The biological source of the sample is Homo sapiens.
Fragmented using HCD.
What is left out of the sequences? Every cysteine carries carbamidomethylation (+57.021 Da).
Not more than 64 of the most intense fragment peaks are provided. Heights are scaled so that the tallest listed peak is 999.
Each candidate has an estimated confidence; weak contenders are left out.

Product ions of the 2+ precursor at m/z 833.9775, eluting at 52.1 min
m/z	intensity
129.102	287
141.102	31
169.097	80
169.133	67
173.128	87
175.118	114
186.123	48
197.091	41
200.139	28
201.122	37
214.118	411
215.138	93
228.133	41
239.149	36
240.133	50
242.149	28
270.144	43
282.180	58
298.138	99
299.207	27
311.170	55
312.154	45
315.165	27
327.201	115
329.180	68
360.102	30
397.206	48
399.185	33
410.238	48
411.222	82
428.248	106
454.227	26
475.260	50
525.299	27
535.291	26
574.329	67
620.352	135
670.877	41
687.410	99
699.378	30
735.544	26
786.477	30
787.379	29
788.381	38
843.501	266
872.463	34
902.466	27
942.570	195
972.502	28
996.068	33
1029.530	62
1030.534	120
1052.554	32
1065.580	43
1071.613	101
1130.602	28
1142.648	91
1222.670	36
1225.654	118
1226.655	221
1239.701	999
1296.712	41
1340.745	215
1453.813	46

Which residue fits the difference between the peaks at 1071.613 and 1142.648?
Measured gap 71.035 versus residue mass 71.037: a match to alanine (A).

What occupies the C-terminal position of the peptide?
The residue is arginine (R).

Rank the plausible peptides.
{"VNITPAEVGVLVGKDR": 0.99}

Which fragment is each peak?
175.118 = y1, 475.260 = y4, 574.329 = y5, 687.410 = y6, 786.477 = y7, 843.501 = y8, 942.570 = y9, 1071.613 = y10, 1142.648 = y11, 1239.701 = y12, 620.352 = y12++, 1340.745 = y13, 670.877 = y13++, 214.118 = b2, 327.201 = b3, 428.248 = b4, 525.299 = b5, 1222.670 = y12-NH3, 197.091 = b2-NH3, 410.238 = b4-H2O, 411.222 = b4-NH3, 186.123 = a2, 299.207 = a3, 141.102 = int PA-CO, 169.097 = int PA, 200.139 = int NI-CO, 215.138 = int IT, 228.133 = int NI, 270.144 = int TPA, 298.138 = int PAE, 311.170 = int NIT-H2O, 329.180 = int NIT, 397.206 = int PAEV, 399.185 = int TPAE, 454.227 = int PAEVG

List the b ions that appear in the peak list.
b2, b3, b4 and b5.